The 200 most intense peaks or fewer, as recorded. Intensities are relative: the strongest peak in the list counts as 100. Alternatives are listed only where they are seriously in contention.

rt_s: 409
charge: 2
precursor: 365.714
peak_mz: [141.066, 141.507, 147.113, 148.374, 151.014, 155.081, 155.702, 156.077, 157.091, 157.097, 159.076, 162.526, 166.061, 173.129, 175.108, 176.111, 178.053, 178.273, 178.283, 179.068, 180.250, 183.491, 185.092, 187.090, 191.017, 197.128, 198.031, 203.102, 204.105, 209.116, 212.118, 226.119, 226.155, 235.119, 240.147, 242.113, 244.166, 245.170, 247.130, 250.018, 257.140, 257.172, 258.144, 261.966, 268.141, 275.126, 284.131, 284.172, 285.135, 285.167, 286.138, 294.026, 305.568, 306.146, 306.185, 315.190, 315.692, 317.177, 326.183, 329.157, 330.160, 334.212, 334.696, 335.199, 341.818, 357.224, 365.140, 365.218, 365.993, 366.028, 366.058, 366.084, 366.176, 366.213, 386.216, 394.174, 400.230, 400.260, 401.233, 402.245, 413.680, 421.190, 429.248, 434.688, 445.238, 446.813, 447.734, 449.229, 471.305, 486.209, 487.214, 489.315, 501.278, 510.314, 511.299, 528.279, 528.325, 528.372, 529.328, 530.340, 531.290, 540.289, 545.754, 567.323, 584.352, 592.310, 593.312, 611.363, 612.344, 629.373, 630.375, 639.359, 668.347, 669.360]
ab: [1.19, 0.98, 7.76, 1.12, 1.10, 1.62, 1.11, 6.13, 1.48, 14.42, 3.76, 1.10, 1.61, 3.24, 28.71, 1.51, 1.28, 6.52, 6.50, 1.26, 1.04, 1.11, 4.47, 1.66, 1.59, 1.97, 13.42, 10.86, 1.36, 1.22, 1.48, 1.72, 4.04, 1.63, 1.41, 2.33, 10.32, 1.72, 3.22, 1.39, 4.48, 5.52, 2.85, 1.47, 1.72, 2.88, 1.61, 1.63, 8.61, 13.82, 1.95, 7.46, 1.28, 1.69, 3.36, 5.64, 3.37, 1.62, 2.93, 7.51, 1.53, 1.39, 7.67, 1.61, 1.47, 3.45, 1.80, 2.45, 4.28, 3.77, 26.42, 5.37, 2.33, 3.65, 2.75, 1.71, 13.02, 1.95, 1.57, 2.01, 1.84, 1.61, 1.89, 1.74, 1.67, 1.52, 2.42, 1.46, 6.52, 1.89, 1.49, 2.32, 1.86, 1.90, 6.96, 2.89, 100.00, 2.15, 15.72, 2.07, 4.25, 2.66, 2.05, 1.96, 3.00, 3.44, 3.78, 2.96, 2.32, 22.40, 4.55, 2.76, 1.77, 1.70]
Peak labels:
147.11 y1
244.17 y2
471.31 y4
528.33 y5
629.37 y6
315.19 y6(2+)
203.10 b2
226.16 y2-18
511.30 y5-17
611.36 y6-18
612.34 y6-17
306.19 y6-18(2+)
185.09 b2-18
242.11 b3-18
175.11 a2
141.07 int. TG-18
159.08 int. TG
285.17 int. GAR
386.22 int. TGAR
176.11 a2 M+1
204.11 b2 M+1
245.17 y2 M+1
315.69 y6(2+) M+1
529.33 y5 M+1
630.38 y6 M+1
Peptide: TTGARPK
Estimated probability: 0.99
Calculated mass: 729.4133 Da | Share of listed intensity explained: 49% | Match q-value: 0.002 | Cleavage: one end was not made by the enzyme

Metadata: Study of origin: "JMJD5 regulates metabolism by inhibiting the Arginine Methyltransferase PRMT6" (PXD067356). The study's record names Homo sapiens and Mus musculus. Experimental condition: genotype: JMJD5 wild type. The enzyme used for digestion was trypsin. Instrument and fragmentation method: Orbitrap Fusion Lumos, HCD.